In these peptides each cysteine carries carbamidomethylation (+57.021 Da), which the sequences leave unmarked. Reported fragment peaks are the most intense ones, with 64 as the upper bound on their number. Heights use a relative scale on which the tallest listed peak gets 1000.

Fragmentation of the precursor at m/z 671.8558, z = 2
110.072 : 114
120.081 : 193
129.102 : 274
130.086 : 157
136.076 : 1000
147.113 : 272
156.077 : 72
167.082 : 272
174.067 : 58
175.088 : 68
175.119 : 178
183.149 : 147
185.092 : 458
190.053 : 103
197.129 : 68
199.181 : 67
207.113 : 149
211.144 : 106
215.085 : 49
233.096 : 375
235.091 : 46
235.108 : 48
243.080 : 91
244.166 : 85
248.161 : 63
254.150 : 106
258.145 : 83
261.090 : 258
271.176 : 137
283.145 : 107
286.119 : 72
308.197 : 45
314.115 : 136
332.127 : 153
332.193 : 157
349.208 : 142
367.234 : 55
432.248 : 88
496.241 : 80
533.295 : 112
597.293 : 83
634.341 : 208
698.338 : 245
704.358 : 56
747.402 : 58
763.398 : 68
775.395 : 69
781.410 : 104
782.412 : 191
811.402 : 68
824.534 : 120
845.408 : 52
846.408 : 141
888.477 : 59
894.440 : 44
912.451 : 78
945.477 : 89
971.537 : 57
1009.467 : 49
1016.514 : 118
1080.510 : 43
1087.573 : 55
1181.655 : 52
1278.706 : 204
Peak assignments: y1 = 147.113; y3 = 332.193; y7 = 704.358; y8 = 775.395; y9 = 888.477; b3 = 308.197; b8 = 811.402; b9 = 912.451; y1-H2O = 129.102; y1-NH3 = 130.086; y2-NH3 = 258.145; y12-CH4SO = 1181.655; b8-CH4SO = 747.402; b9-H2O = 894.440
Possible sequences:
1) PPLM(ox)LAGDTVGQK [90%]
Bond coverage: 8 of 12 | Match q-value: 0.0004 | Source protein: Uncharacterized protein LOC118274605 (LOC118274605, A0A9R0EP52) | Observed mass: 1341.697 Da | Order not shown by the fragments: P1-L3, G7-D8, G11-Q12

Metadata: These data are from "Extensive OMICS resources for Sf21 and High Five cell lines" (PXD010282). The study covers Spodoptera frugiperda and Trichoplusia ni. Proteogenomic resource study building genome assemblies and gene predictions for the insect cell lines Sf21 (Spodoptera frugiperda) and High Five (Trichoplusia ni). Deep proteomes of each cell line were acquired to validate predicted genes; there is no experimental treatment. Sample details: strain: Sf21; material: cells; extract: tryptic peptides, high pH reversed-phase prefractionated; method: MaxQuant Andromeda peak list, HCD FTMS. The peptides result from digestion with trypsin. The software merged each recognised isotope cluster into one peak at charge 1.